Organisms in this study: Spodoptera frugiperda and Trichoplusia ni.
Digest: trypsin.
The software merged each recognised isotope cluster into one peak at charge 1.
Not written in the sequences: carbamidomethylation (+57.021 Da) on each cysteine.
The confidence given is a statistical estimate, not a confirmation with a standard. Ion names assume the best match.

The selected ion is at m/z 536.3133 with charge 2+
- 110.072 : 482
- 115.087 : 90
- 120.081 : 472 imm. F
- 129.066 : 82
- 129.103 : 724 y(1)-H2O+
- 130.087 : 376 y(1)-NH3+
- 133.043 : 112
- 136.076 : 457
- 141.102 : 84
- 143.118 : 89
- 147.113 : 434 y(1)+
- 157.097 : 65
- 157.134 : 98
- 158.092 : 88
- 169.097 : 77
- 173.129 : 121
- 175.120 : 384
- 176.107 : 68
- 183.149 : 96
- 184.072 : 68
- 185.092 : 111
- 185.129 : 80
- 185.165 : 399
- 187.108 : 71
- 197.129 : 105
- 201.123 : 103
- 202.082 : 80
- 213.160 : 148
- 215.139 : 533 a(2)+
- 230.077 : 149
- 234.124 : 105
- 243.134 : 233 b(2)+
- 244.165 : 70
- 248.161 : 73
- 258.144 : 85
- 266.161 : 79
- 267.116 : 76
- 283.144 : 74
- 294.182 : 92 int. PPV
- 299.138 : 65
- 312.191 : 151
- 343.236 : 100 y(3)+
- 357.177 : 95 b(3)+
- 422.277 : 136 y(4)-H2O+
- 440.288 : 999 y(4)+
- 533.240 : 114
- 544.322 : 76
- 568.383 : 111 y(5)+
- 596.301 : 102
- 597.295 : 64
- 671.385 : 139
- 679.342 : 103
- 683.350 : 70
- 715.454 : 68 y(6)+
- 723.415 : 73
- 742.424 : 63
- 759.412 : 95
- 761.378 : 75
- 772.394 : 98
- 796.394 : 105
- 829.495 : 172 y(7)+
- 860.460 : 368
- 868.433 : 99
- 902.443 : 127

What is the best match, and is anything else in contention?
{"LENFKPPVK": "99%"}

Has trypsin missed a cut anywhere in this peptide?
None.

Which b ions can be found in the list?
b2 and b3.

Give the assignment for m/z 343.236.
The ion y(3)+ gives the peak at m/z 343.236; it corresponds to the last 3 residues (PVK), charge 1+.

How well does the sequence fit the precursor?
The computed m/z is 536.3135; the error is therefore -0.4 ppm.